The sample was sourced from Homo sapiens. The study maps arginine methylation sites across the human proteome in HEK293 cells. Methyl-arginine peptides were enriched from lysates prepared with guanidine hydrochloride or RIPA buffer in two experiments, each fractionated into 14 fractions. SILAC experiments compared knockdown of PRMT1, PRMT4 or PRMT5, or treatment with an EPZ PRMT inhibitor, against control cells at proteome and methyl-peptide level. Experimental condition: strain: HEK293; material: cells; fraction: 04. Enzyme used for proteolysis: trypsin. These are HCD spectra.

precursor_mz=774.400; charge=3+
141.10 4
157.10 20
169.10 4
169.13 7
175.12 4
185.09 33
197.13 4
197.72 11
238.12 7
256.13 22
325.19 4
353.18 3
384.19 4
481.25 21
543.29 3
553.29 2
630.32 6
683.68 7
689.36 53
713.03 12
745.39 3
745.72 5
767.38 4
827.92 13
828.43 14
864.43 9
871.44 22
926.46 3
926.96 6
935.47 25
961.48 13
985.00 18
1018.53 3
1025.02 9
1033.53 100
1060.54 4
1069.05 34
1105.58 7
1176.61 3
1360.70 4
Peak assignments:
| m/z | ion |
|---|---|
| 141.10 | internal PA-CO |
| 157.10 | a2 |
| 169.10 | internal PA |
| 169.13 | internal PV-CO |
| 175.12 | y1 |
| 185.09 | b2 |
| 197.13 | internal PV |
| 238.12 | b3-H2O |
| 256.13 | b3 |
| 325.19 | a4 |
| 353.18 | b4 |
| 384.19 | y7²⁺ |
| 481.25 | y9²⁺ |
| 543.29 | y5 |
| 630.32 | y6 |
| 689.36 | y19³⁺ |
| 713.03 | y20³⁺ |
| 745.39 | y21³⁺ |
| 745.72 | y21³⁺ iso1 |
| 767.38 | y7 |
| 827.92 | y15²⁺ |
| 828.43 | y15²⁺ iso1 |
| 864.43 | y8 |
| 871.44 | y16²⁺ |
| 926.46 | y17-H2O²⁺ |
| 926.96 | y17-NH3²⁺ |
| 935.47 | y17²⁺ |
| 961.48 | y9 |
| 985.00 | y18²⁺ |
| 1025.02 | y19-NH3²⁺ |
| 1033.53 | y19²⁺ |
| 1060.54 | y20-NH3²⁺ |
| 1069.05 | y20²⁺ |
| 1360.70 | b13 |
Best hit: SPAPVQSPRPQSQPPHSSPSPR
Probability correct: 99%
PTMs: none | Chemical formula: C99H157N33O32 | Intensity explained: 94% | Organism: Homo sapiens | Stretches of unproven order: P8-Q13, S18-P21